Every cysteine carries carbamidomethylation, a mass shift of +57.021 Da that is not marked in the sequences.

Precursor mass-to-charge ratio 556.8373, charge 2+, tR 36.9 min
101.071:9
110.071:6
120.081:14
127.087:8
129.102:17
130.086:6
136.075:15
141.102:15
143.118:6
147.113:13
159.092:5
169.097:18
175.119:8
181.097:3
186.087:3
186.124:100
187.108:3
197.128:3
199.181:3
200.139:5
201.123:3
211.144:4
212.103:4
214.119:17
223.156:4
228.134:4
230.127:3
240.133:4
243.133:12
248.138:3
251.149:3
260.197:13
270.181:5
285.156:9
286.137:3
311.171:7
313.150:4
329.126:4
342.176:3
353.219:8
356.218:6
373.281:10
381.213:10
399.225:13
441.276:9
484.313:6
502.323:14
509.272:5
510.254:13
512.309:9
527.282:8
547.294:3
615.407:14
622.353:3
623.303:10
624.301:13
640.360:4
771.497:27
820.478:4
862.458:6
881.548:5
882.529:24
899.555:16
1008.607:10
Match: NVQGVIEILK
Confidence in the match: 0.99
Close rivals: none
Modifications: none; Calculated mass: 1111.6601 Da; Precursor error: -0.1 ppm; Share of listed intensity explained: 58%; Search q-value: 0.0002; Protein match: Leucine-rich PPR motif-containing protein, mitochondrial (LRPPRC, F6YN63); Location: 455-464; Taxon: Equus caballus; Measured neutral mass: 1111.660 Da
Labelled peaks:
  101.071 imm(Q)
  129.102 y_1-H2O+
  130.086 y_1-NH3+
  147.113 y_1+
  186.087 internal QG
  186.124 a_2+
  200.139 internal VQ-CO
  214.119 b_2+
  228.134 internal VQ
  243.133 internal IE
  260.197 y_2+
  270.181 internal GVI
  285.156 internal VQG
  342.176 b_3+
  356.218 internal IEI
  373.281 y_3+
  399.225 internal GVIE
  441.276 y_8-H2O++
  484.313 y_4-H2O+
  502.323 y_4+
  615.407 y_5+
  771.497 y_7+
  881.548 y_8-H2O+
  882.529 y_8-NH3+
  899.555 y_8+

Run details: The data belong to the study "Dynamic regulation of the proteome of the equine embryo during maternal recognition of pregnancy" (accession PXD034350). Sample: Equus caballus. The study examines how the proteome and transcriptome of the equine embryo change during maternal recognition of pregnancy. Embryos were collected by uterine flushing from mares on days 10 to 13 after ovulation, and proteins were compared mainly between small (≤5 mm) and large (≥7 mm) embryos. Conditions of this sample: material: embryo (conceptus). Protease for the digest: trypsin. The fragmentation method was HCD, and the measurements were made on Q Exactive HF.